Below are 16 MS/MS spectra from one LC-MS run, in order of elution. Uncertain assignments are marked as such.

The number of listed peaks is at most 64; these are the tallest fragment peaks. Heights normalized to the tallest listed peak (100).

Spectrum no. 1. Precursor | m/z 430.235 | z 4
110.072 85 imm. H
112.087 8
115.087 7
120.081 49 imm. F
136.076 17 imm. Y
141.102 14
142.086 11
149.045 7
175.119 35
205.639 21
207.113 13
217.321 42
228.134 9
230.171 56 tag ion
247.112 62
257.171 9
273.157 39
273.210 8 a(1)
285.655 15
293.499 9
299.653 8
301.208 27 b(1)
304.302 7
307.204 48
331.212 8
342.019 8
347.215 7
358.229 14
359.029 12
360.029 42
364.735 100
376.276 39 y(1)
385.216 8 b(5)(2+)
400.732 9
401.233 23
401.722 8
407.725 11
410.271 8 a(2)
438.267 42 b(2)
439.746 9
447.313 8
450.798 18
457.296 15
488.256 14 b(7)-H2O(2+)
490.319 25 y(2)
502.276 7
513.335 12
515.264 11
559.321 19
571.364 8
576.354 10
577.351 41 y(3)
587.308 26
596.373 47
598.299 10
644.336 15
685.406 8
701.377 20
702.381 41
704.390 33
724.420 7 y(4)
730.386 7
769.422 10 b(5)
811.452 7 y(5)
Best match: [TMT6plex]-AHPAYHSFSNK[TMT6plex] at M+1
Confidence in the match: 90%
Chemical formula: C73[13C]8H119N19[15N]2O20
Calculated mass: 1715.9149 Da
Cleavages seen: 8 of 10
Protein's organism: Rattus norvegicus
Observed mass: 1716.911 Da (M+1 peak)

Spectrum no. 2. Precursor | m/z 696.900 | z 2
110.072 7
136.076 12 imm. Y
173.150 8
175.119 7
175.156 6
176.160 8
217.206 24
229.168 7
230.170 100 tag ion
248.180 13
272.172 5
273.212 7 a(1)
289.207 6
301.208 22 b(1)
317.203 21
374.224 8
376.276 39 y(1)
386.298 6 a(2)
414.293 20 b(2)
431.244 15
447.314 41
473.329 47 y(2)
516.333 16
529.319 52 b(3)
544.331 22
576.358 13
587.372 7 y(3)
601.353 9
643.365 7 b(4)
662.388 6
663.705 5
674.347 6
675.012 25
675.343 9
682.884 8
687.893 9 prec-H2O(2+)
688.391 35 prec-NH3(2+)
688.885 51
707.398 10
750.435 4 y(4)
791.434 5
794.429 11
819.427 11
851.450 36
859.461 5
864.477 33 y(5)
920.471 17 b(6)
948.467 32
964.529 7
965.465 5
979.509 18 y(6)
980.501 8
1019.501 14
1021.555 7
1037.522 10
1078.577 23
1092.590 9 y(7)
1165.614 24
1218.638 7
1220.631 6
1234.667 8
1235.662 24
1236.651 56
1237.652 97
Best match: [TMT6plex]-AIN[Deamidated]NYNPK[TMT6plex]
Confidence in the match: 99%
Chemical formula: C57[13C]8H103N13[15N]2O18
Calculated mass: 1391.7815 Da
Cleavages seen: 7 of 7
Protein's organism: Rattus norvegicus
Observed mass: 1391.785 Da

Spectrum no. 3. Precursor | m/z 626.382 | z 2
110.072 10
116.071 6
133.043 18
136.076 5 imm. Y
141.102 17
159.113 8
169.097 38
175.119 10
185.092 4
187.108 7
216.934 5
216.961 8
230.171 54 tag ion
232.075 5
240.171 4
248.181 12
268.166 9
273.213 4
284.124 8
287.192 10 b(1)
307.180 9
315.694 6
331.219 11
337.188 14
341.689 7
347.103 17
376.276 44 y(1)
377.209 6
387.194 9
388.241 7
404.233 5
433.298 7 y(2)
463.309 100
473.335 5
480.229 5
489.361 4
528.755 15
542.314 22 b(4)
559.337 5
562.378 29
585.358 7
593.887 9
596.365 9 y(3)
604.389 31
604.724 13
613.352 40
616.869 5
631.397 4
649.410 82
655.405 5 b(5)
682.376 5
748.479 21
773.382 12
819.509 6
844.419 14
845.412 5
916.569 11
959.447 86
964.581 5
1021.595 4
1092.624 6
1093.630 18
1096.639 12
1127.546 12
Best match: [TMT6plex]-GPASIYGK[TMT6plex] at M+1
Confidence in the match: 75%
Observed mass: 1250.749 Da (M+1 peak)

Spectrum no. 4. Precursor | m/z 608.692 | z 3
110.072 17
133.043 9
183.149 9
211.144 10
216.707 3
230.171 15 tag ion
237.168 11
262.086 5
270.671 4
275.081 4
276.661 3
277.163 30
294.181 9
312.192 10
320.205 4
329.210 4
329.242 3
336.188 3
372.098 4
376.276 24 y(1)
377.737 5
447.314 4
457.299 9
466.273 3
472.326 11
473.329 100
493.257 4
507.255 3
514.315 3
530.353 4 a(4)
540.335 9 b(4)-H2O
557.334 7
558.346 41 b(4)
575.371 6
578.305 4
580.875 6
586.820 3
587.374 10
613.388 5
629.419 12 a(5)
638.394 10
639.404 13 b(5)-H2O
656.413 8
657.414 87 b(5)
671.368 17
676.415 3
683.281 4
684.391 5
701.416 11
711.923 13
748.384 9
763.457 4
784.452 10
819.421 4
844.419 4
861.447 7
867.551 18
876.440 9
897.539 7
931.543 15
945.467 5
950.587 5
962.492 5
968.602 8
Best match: [TMT6plex]-GASIVPTETSVSSK[TMT6plex] at M+3
Confidence in the match: 55%
Observed mass: 1823.054 Da (M+3 peak)

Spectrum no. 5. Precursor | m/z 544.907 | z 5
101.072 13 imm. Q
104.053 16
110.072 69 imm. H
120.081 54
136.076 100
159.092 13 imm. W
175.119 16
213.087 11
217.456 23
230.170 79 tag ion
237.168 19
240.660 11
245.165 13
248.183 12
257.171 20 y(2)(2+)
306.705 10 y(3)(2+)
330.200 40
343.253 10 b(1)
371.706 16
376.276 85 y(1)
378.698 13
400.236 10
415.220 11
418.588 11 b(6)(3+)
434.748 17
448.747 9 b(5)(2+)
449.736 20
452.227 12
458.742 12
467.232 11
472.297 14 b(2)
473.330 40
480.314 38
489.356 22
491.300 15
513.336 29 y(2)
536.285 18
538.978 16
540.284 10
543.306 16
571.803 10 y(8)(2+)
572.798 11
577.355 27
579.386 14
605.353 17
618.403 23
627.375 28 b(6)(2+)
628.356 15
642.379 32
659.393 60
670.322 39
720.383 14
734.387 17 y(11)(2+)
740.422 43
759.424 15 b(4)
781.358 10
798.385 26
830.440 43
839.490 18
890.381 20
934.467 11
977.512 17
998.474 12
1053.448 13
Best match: [TMT6plex]-IETWHK[TMT6plex]PDLGTQEN[Deamidated]VHK[TMT6plex]
Confidence in the match: 85%
Other candidates: [TMT6plex]-IETWHK[TMT6plex]PDLGTQ[Deamidated]ENVHK[TMT6plex] 10%
Chemical formula: C114[13C]12H197N28[15N]3O35
Calculated mass: 2719.4902 Da
Cleavages seen: 9 of 16
Protein's organism: Rattus norvegicus
Observed mass: 2719.499 Da

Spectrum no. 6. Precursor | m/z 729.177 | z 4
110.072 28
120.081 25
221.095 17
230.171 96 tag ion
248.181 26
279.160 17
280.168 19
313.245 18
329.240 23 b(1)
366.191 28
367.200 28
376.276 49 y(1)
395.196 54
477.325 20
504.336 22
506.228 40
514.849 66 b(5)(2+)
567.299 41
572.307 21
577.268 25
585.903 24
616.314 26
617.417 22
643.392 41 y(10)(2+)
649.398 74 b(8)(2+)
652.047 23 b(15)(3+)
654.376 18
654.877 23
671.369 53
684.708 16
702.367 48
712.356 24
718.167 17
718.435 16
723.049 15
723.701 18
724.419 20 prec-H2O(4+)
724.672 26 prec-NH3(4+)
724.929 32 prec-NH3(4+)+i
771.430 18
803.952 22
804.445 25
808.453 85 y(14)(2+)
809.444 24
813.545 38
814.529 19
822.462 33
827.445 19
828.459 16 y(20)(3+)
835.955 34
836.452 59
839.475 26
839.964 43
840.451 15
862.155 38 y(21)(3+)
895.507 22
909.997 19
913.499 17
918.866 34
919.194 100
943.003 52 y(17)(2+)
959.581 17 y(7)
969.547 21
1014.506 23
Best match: [TMT6plex]-VTLQK[TMT6plex]PGDSGGEGLRPQIASSK[TMT6plex] at M+1
Confidence in the match: 85%
Chemical formula: C118[13C]12H221N32[15N]3O39
Calculated mass: 2911.6700 Da
Cleavages seen: 7 of 21
Protein's organism: Rattus norvegicus
Observed mass: 2912.679 Da (M+1 peak)

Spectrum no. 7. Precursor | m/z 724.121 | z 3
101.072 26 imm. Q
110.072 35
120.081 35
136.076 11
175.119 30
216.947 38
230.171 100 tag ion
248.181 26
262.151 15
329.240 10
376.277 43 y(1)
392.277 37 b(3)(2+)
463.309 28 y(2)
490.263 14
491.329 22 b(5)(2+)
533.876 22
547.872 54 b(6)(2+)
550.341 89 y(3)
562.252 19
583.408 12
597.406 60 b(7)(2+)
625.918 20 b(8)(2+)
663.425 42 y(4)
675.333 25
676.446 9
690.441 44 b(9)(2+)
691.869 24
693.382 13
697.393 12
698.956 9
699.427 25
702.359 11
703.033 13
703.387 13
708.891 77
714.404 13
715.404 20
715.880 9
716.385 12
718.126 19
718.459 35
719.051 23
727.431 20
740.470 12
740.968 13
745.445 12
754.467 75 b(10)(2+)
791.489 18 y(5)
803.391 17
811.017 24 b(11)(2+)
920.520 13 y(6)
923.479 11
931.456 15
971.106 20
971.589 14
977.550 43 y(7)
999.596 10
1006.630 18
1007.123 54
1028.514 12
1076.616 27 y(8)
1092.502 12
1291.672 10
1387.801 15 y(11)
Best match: [TMT6plex]-PVK[TMT6plex]PTIVGEQISSK[TMT6plex]
Confidence in the match: 99%
Chemical formula: C90[13C]12H175N20[15N]3O27
Calculated mass: 2169.3341 Da
Cleavages seen: 10 of 13
Protein's organism: Rattus norvegicus
Observed mass: 2169.341 Da

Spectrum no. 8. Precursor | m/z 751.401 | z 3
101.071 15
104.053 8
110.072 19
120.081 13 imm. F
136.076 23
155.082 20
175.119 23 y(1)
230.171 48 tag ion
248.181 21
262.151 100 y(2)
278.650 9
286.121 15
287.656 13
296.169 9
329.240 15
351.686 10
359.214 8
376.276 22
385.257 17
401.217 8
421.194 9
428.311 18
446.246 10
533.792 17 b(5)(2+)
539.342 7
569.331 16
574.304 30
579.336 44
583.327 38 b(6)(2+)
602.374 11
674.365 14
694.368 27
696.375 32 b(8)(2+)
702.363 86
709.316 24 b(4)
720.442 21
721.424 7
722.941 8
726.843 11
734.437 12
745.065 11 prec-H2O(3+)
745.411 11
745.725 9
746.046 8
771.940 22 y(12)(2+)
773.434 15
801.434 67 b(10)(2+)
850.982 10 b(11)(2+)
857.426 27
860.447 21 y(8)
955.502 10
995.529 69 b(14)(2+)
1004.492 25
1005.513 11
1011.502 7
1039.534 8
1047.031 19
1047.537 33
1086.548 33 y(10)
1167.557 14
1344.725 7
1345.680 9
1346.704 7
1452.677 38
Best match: [TMT6plex]-FC[Carbamidomethyl]GDK[TMT6plex]VPEPLVSSDSR at M+1
Confidence in the match: 99%
Chemical formula: C92[13C]8H161N23[15N]2O31S
Calculated mass: 2250.1720 Da
Cleavages seen: 8 of 15
Observed mass: 2251.181 Da (M+1 peak)

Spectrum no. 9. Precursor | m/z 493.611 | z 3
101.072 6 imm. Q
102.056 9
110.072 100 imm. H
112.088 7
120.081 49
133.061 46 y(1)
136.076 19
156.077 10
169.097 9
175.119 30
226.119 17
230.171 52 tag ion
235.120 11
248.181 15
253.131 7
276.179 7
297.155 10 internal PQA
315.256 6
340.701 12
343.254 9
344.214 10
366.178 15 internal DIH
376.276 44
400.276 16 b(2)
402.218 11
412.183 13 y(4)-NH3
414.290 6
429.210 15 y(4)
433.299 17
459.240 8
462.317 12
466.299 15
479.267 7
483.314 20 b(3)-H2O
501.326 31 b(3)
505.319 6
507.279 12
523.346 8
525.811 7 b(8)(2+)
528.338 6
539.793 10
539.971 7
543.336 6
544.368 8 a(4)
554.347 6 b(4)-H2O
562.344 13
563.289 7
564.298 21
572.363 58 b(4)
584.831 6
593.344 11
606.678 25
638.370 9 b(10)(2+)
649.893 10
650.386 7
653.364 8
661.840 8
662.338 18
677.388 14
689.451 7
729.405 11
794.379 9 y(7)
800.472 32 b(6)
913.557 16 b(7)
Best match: [TMT6plex]-GLTALDIHPQAN
Confidence in the match: 99%
Chemical formula: C62[13C]4H108N17[15N]O20
Calculated mass: 1477.8092 Da
Cleavages seen: 9 of 11
Protein's organism: Rattus norvegicus
Observed mass: 1477.811 Da

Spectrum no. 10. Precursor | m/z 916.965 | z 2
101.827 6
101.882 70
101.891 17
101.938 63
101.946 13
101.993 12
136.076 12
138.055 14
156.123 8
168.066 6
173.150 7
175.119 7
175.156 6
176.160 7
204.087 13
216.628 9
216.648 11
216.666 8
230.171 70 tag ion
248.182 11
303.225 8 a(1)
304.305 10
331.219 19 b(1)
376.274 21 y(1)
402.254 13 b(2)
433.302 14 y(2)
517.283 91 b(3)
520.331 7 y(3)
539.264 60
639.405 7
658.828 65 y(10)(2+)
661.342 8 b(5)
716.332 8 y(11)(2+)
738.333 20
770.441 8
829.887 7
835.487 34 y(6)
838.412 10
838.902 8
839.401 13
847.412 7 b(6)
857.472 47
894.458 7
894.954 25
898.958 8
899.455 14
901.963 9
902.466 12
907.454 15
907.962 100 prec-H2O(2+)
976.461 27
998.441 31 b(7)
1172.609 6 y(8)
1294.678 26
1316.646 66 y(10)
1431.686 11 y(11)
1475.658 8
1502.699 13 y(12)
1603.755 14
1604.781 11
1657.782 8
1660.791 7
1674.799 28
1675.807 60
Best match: [TMT6plex]-TADGSWEPFASGK[TMT6plex], carrying a sodium ion in place of a proton (+21.982 Da) at an undetermined site
Confidence in the match: 90%
Protein's organism: Rattus norvegicus
Observed mass: 1831.915 Da

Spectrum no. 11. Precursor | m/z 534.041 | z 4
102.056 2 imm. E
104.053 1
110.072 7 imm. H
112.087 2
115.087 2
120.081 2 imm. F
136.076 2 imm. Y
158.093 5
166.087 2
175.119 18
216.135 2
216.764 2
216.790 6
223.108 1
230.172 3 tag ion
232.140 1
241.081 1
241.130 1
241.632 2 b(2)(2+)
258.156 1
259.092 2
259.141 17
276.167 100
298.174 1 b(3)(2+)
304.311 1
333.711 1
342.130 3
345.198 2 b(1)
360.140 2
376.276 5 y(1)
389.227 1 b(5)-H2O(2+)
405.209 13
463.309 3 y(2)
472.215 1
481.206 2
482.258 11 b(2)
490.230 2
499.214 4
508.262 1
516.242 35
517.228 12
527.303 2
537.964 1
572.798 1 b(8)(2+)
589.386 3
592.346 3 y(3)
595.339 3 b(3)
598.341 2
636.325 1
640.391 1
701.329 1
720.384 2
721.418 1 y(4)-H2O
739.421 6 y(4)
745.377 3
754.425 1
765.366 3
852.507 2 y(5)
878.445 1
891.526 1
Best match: [TMT6plex]-DHLVTAYN[Deamidated]HLFESK[TMT6plex]
Confidence in the match: 90%
Chemical formula: C92[13C]8H151N21[15N]2O28
Calculated mass: 2132.1308 Da
Cleavages seen: 9 of 13
Protein's organism: Rattus norvegicus
Observed mass: 2132.135 Da

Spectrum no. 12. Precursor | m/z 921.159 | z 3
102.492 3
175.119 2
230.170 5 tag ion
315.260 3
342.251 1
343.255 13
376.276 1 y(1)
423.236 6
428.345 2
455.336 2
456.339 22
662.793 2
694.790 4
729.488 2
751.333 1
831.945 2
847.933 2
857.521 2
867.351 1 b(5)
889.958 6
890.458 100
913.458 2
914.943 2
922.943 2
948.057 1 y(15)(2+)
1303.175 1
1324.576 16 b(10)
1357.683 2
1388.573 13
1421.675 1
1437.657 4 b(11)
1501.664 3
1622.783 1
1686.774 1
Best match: [TMT6plex]-EYDDN[Deamidated]GEGITIFRPLHLANK[TMT6plex]
Confidence in the match: 55%
Observed mass: 2760.455 Da

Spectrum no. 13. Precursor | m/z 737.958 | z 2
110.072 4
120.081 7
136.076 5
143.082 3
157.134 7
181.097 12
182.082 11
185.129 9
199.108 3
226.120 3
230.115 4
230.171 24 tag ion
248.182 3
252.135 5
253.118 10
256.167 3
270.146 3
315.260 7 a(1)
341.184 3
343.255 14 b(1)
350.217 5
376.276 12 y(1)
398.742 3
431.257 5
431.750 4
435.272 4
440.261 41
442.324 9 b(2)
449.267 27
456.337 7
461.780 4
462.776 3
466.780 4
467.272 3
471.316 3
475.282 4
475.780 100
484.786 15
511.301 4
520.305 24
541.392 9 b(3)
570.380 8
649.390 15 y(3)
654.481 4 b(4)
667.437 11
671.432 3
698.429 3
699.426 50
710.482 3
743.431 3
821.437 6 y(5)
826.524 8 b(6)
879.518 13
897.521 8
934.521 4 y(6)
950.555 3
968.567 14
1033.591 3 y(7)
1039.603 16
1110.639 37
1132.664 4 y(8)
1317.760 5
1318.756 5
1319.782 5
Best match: [TMT6plex]-IVVLGN[Deamidated]SWK[TMT6plex]
Confidence in the match: 80%
Observed mass: 1473.901 Da

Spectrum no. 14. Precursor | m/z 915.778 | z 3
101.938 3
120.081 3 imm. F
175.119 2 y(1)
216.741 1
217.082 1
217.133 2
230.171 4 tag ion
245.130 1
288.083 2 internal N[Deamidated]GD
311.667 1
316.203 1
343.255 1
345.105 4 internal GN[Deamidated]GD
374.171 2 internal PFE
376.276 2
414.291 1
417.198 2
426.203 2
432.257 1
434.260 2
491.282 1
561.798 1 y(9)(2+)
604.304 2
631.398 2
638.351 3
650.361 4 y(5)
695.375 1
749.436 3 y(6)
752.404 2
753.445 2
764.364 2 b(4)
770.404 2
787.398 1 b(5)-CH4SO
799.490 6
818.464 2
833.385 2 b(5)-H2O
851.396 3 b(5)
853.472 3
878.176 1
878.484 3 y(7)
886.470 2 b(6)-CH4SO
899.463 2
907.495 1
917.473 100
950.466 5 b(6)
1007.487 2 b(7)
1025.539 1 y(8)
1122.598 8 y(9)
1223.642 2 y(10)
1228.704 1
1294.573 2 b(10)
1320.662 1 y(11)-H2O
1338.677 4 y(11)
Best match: [TMT6plex]-M[Oxidation]C[Carbamidomethyl]INSVGN[Deamidated]GDIDTPFEVSQFLR
Confidence in the match: 90%
Chemical formula: C115[13C]4H186N29[15N]O40S2
Calculated mass: 2744.2989 Da
Cleavages seen: 13 of 21
Protein's organism: Rattus norvegicus
Observed mass: 2744.312 Da

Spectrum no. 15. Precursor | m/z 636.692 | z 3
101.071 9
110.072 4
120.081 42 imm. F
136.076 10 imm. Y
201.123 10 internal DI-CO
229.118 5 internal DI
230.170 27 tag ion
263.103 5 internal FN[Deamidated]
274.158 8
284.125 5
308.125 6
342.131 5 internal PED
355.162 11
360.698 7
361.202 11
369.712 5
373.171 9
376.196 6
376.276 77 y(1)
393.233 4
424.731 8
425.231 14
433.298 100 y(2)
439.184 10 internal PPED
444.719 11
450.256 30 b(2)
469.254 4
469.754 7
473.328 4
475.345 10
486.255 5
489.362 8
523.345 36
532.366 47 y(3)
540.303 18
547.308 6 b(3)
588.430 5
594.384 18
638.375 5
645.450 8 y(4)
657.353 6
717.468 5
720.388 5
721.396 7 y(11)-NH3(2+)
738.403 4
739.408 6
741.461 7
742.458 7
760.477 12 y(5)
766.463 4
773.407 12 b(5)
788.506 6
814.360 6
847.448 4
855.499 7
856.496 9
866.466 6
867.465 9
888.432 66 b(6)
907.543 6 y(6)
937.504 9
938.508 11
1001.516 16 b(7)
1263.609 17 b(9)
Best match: [TMT6plex]-GYPPEDIFN[Deamidated]LVGK[TMT6plex]
Confidence in the match: 99%
Chemical formula: C84[13C]8H140N16[15N]2O25
Calculated mass: 1907.0446 Da
Cleavages seen: 10 of 12
Observed mass: 1907.054 Da

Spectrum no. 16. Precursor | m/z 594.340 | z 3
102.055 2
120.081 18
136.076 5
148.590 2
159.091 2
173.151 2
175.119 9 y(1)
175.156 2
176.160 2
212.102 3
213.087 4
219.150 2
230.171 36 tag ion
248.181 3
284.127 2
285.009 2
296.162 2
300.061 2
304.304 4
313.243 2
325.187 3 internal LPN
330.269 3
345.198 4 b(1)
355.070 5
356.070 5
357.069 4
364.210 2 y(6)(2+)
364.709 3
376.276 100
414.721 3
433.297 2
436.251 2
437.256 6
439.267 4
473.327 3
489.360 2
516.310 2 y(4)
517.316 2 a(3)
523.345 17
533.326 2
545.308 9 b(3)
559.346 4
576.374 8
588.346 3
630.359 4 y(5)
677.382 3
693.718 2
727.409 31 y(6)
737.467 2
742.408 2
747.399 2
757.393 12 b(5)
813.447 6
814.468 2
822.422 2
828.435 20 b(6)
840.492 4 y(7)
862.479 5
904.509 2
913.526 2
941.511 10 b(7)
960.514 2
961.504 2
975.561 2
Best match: [TMT6plex]-N[Deamidated]SLPDALLPNLLDR
Confidence in the match: 99%
Chemical formula: C76[13C]4H134N19[15N]O25
Calculated mass: 1779.9934 Da
Cleavages seen: 9 of 13
Observed mass: 1779.998 Da

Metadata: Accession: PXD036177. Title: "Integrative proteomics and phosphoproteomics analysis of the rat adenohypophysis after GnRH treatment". The sample under study is from Rattus norvegicus. The sample: material: adenohypophysis; multiplexed conditions: negative control and GnRH (gonadorelin) treated. Peptides were produced with trypsin as the protease. Acquired on Q Exactive HF with HCD.